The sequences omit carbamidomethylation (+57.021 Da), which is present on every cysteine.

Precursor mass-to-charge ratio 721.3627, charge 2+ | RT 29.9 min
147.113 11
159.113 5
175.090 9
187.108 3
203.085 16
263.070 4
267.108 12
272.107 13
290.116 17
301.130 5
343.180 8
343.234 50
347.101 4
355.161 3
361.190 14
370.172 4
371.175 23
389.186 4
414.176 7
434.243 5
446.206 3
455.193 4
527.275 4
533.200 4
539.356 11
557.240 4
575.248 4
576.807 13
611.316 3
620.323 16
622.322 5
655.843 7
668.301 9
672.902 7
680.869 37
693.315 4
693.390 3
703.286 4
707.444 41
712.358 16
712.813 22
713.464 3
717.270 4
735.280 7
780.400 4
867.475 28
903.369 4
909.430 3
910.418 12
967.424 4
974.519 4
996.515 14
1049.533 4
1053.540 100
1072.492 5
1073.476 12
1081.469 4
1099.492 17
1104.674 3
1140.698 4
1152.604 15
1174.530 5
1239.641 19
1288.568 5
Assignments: 1053.54: y10, 343.23: y3, 707.44: y7, 867.48: y8, 371.18: b4-H2O, 1239.64: y12, 1099.49: b11, 290.12: b3, 620.32: y12++, 203.09: b2, 712.36: precursor-H2O++, 1152.60: y11, 996.52: y9, 361.19: a4, 272.11: b3-H2O, 576.81: y11++, 539.36: y5, 147.11: y1, 175.09: a2, 655.84: y13++, 735.28: b7, 159.11: internal-SV-CO, 434.24: y8++, 389.19: b4, 717.27: b7-H2O, 527.28: y10++, 557.24: b6-H2O, 575.25: b6, 347.10: internal-GEC, 903.37: b9, 187.11: internal-SV, 446.21: b5, 611.32: y12-H2O++
Leading candidate: MASVGECPAPVPVK (99%)
Formula: C62H104N16O19S2 | Precursor mass error: +0.2 ppm | Explained intensity: 70% | Backbone bonds with an ion: 10 of 13 | Measured neutral mass: 1440.711 Da

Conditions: Sample conditions: run type: standard. Fragmentation mode: HCD. No biological sample was used; the peptides were synthesised.